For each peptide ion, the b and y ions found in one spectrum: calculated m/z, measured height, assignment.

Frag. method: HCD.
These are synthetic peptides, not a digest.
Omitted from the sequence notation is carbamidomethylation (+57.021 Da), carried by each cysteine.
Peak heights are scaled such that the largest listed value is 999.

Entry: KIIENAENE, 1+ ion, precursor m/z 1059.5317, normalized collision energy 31
-----
(242.186;190) b2
(262.103;170) y2
(355.270;509) b3
(484.313;879) b4
(598.356;310) b5
(669.393;899) b6
(705.269;220) y6
(798.436;999) b7
(912.479;919) b8
-----

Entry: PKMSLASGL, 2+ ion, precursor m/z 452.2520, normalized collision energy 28
-----
(132.102;889) y1
(189.123;999) y2
(226.155;260) b2
(276.155;440) y3
(314.678;10) b6++
(347.193;90) y4
(357.195;90) b3
(358.194;50) b7++
(386.705;130) b8++
(444.228;90) b4
(557.312;180) b5
(628.349;470) b6
(678.349;20) y7
(715.381;370) b7
(772.402;500) b8
(806.444;120) y8
-----

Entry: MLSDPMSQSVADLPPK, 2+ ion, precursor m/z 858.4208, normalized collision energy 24
-----
(244.166;80) y2
(245.132;350) b2
(332.164;80) b3
(341.218;999) y3
(447.191;400) b4
(454.302;210) y4
(544.244;30) b5
(569.329;20) y5
(635.329;529) y12++
(640.366;140) y6
(675.284;70) b6
(692.842;120) y13++
(736.359;110) y14++
(739.435;30) y7
(762.316;60) b7
(792.901;80) y15++
(826.467;190) y8
(890.375;60) b8
(954.525;90) y9
(1041.557;170) y10
(1147.512;20) b11
(1172.598;70) y11
(1262.539;70) b12
(1269.651;500) y12
(1375.623;120) b13
(1384.678;70) y13
(1471.710;120) y14
-----

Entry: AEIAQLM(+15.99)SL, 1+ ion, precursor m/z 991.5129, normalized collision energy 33
-----
(201.087;639) b2
(219.134;40) y2
(314.171;999) b3
(366.169;380) y3
(385.208;599) b4
(479.253;160) y4
(513.267;360) b5
(607.312;40) y5
(626.351;220) b6
(678.349;10) y6
(773.386;20) b7
-----

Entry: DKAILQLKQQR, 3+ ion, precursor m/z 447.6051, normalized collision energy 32
-----
(175.119;90) y1
(244.129;120) b2
(280.169;50) y4++
(303.178;90) y2
(315.166;100) b3
(336.711;60) y5++
(391.742;150) b7++
(400.741;100) y6++
(428.250;100) b4
(431.236;470) y3
(457.283;629) y7++
(513.825;350) y8++
(541.334;120) b5
(549.343;999) y9++
(559.331;490) y4
(613.391;30) y10++
(669.393;30) b6
(672.415;430) y5
(782.477;20) b7
(800.474;280) y6
(913.558;210) y7
(1026.642;20) y8
-----

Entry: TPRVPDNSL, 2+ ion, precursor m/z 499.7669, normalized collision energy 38
-----
(132.102;420) y1
(199.108;30) b2
(219.134;370) y2
(333.682;90) b6++
(355.209;380) b3
(390.704;30) b7++
(434.220;30) b8++
(454.277;310) b4
(545.257;40) y5
(551.330;20) b5
(666.357;999) b6
(780.400;599) b7
(800.426;40) y7
(867.432;130) b8
(897.479;60) y8
-----

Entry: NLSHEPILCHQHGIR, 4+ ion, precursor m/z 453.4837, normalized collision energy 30
-----
(175.119;190) y1
(228.134;60) b2
(288.203;20) y2
(303.149;50) y7+++
(305.675;20) y5++
(340.843;70) y8+++
(345.224;220) y3
(374.204;320) y6++
(410.889;100) y10+++
(452.225;20) b4
(453.903;50) y11+++
(454.219;709) y7++
(482.283;340) y4
(499.590;170) y12+++
(510.761;999) y8++
(528.600;330) y13+++
(566.295;90) y14+++
(567.303;150) y9++
(581.268;60) b5
(610.342;270) y5
(615.830;729) y10++
(678.321;30) b6
(680.351;130) y11++
(747.401;260) y6
(791.405;20) b7
(907.432;100) y7
(1020.516;80) y8
-----